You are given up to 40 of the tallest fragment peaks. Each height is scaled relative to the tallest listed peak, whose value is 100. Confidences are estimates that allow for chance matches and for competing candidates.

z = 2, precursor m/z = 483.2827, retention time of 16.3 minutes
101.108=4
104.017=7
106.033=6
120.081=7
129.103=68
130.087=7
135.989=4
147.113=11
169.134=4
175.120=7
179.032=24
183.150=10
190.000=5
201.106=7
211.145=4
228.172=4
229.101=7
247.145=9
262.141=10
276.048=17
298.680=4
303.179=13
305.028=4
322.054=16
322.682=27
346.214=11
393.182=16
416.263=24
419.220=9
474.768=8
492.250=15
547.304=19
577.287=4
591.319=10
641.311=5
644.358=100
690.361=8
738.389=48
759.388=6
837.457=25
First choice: KVFVVMDK, 0.99
Modified residues: none
Elemental formula: C45H76N10O11S
Share of listed intensity explained: 42%
Bond coverage: 7 of 7
Protein: Transcriptional regulator GfcR (gfcR, Q6M139)
Residues: 174-181
Order not fixed by the main ion series: none
Matched peaks:
a1 101.108
F immonium 120.081
y1-H2O 129.103
y1-NH3 130.087
y1 147.113
b2-NH3 211.145
b2 228.172
y2 262.141
int. VFV 346.214
y3 393.182
p-NH3^2+ 474.768
y4 492.250
y5 591.319
y6 738.389
y7 837.457

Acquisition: Organisms in this study: Nitratidesulfovibrio vulgaris str. Hildenborough and Methanococcus maripaludis S2. Sample details: material: whole cells; medium: CCMA medium, anaerobic, 37 °C; time: stationary phase. Proteolysis: trypsin. Fragment spectra were generated by HCD and measured on Orbitrap Exploris 480.